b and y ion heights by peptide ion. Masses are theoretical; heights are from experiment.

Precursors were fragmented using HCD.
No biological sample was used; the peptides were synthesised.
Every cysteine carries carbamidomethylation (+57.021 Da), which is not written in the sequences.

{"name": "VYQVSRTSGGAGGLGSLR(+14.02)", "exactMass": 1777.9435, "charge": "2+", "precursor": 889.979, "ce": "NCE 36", "data": [[189.135,100,"y1"],[263.139,36,"b2"],[391.198,78,"b3"],[446.272,8,"y4"],[490.266,10,"b4"],[610.805,8,"b13^2"],[673.399,8,"y7"],[733.399,16,"b6"],[801.458,10,"y9"],[840.445,7,"y17^2"],[858.479,34,"y10"],[945.511,50,"y11"],[1046.559,65,"y12"],[1106.559,11,"b11"],[1163.580,9,"b12"],[1220.602,23,"b13"],[1333.686,11,"b14"],[1390.707,9,"b15"],[1477.739,10,"b16"],[1590.823,21,"b17"]]}

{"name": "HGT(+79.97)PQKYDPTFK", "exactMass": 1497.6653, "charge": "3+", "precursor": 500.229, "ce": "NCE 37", "data": [[147.113,55,"y1"],[195.088,75,"b2"],[294.181,54,"y2"],[376.102,44,"b3"],[395.229,16,"y3"],[446.689,5,"b7^2"],[492.282,100,"y4"],[504.203,11,"b8^2"],[601.213,18,"b5"],[607.309,14,"y5"],[652.800,80,"y10^2"],[729.308,3,"b6"],[770.372,21,"y6"],[898.467,13,"y7"],[1007.398,5,"b8"]]}

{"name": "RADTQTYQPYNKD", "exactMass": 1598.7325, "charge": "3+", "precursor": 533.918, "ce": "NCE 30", "data": [[134.045,7,"y1"],[262.140,10,"y2"],[286.643,5,"b5^2"],[318.653,27,"y5^2"],[337.167,16,"b6^2"],[343.172,9,"b3"],[376.183,16,"y3"],[418.698,3,"b7^2"],[444.220,8,"b4"],[539.246,10,"y4"],[572.279,37,"b5"],[629.291,9,"y10^2"],[636.299,100,"y5"],[673.326,69,"b6"],[764.357,7,"y6"],[836.390,32,"b7"],[927.421,5,"y7"],[964.448,12,"b8"],[1028.468,3,"y8"]]}

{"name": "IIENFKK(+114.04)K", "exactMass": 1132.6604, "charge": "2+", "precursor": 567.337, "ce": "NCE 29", "data": [[147.113,7,"y1"],[227.175,39,"b2"],[356.218,7,"b3"],[389.251,17,"y2"],[389.732,9,"y5^2"],[454.253,41,"y6^2"],[470.261,2,"b4"],[510.795,67,"y7^2"],[517.346,14,"y3"],[617.329,3,"b5"],[664.414,14,"y4"],[778.457,33,"y5"],[907.500,100,"y6"],[987.562,3,"b7"],[1020.584,13,"y7"]]}

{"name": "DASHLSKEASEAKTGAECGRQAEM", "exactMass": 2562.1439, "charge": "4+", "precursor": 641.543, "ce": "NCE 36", "data": [[150.058,100,"y1"],[187.071,33,"b2"],[274.103,7,"b3"],[279.101,3,"y2"],[411.162,47,"b4"],[434.712,10,"b8^2"],[452.225,3,"b13^3"],[470.230,10,"b9^2"],[524.246,37,"b5"],[611.278,25,"b6"],[613.786,8,"b12^2"],[669.300,14,"y12^2"],[677.833,7,"b13^2"],[691.319,31,"y6"],[695.992,7,"b20^3"],[704.819,17,"y13^2"],[718.337,6,"y20^3"],[728.357,12,"b14^2"],[739.373,10,"b7"],[762.357,6,"b22^3"],[793.034,6,"y22^3"],[805.372,19,"b23^3"],[812.856,11,"y15^2"],[848.375,13,"y16^2"],[851.350,29,"y7"],[912.896,8,"y17^2"],[939.453,21,"b9"],[980.392,10,"y8"],[1108.451,19,"y10"],[1209.499,18,"y11"]]}

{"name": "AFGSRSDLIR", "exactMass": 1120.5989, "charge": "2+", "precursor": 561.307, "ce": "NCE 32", "data": [[175.119,100,"y1"],[401.287,80,"y3"],[721.326,80,"b7"],[834.410,40,"b8"],[947.495,40,"b9"]]}

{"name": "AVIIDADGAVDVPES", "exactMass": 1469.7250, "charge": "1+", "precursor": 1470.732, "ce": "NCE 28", "data": [[284.197,25,"b3"],[332.145,21,"y3"],[397.281,18,"b4"],[512.308,25,"b5"],[583.345,22,"b6"],[698.372,24,"b7"],[755.393,37,"b8"],[826.430,100,"b9"],[925.499,39,"b10"],[1040.526,58,"b11"],[1139.594,21,"b12"]]}

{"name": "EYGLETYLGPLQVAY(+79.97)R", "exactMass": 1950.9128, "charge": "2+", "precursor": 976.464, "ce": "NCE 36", "data": [[175.119,15,"y1"],[293.113,4,"b2"],[350.135,18,"b3"],[418.149,6,"y2"],[463.219,4,"b4"],[489.186,18,"y3"],[588.254,14,"y4"],[829.397,7,"y6"],[926.450,41,"y7"],[983.471,100,"y8"],[1096.555,50,"y9"],[1259.618,24,"y10"],[1360.666,18,"y11"],[1489.709,4,"y12"]]}

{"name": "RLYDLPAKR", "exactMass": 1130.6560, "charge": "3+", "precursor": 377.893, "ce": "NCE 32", "data": [[175.119,23,"y1"],[236.156,52,"y4^2"],[270.192,10,"b2"],[292.698,5,"y5^2"],[303.214,10,"y2"],[374.251,38,"y3"],[433.256,15,"b3"],[471.304,75,"y4"],[548.283,100,"b4"],[584.388,2,"y5"],[661.367,7,"b5"]]}

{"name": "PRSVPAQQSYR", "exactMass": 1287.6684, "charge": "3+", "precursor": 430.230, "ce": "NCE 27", "data": [[175.119,12,"y1"],[220.634,9,"b4^2"],[254.161,4,"b2"],[269.161,73,"b5^2"],[277.140,3,"y4^2"],[304.679,29,"b6^2"],[338.182,13,"y2"],[341.193,5,"b3"],[368.709,23,"b7^2"],[425.214,67,"y3"],[432.738,3,"b8^2"],[440.262,96,"b4"],[553.273,100,"y4"],[608.352,69,"b6"],[681.331,35,"y5"],[736.410,19,"b7"],[752.369,10,"y6"],[849.421,2,"y7"]]}

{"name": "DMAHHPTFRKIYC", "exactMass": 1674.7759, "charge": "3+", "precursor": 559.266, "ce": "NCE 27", "data": [[179.048,91,"y1"],[247.075,35,"b2"],[296.618,2,"b5^2"],[318.112,6,"b3"],[342.112,20,"y2"],[395.669,2,"b7^2"],[455.171,25,"b4"],[494.258,4,"y7^2"],[542.784,89,"y8^2"],[547.253,4,"b9^2"],[583.291,2,"y4"],[592.230,24,"b5"],[611.313,100,"y9^2"],[667.843,21,"b11^2"],[679.843,47,"y10^2"],[715.362,93,"y11^2"],[749.375,60,"b12^2"],[780.882,3,"y12^2"],[886.460,5,"y6"],[987.508,4,"y7"],[1084.561,30,"y8"],[1221.595,2,"b10"]]}

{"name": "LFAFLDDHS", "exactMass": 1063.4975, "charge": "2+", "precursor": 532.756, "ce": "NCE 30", "data": [[243.109,18,"y2"],[261.160,59,"b2"],[332.197,20,"b3"],[358.136,13,"y3"],[367.161,2,"y6^2"],[473.163,19,"y4"],[476.214,2,"y8^2"],[586.247,29,"y5"],[733.315,38,"y6"],[804.352,100,"y7"],[951.421,18,"y8"]]}

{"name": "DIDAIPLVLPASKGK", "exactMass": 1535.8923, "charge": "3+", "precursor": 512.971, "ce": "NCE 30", "data": [[147.113,3,"y1"],[204.134,1,"y2"],[229.118,20,"b2"],[294.179,15,"y6^2"],[344.145,11,"b3"],[350.721,2,"y7^2"],[415.182,19,"b4"],[419.261,4,"y4"],[490.298,4,"y5"],[505.324,100,"y10^2"],[528.266,8,"b5"],[561.866,8,"y11^2"],[587.351,70,"y6"],[597.384,3,"y12^2"],[625.319,3,"b6"],[654.898,8,"y13^2"],[700.435,25,"y7"],[738.403,3,"b7"],[799.504,23,"y8"],[837.472,3,"b8"],[912.588,7,"y9"],[1009.640,50,"y10"]]}

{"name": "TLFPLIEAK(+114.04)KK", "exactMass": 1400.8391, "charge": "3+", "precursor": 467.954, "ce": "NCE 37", "data": [[147.113,11,"y1"],[215.139,72,"b2"],[275.208,23,"y2"],[294.695,2,"y4^2"],[359.216,9,"y5^2"],[362.207,3,"b3"],[415.758,18,"y6^2"],[459.260,1,"b4"],[472.300,24,"y7^2"],[517.346,29,"y3"],[520.827,100,"y8^2"],[588.383,56,"y4"],[594.361,15,"y9^2"],[717.425,92,"y5"],[830.509,100,"y6"],[943.594,53,"y7"],[1040.646,11,"y8"]]}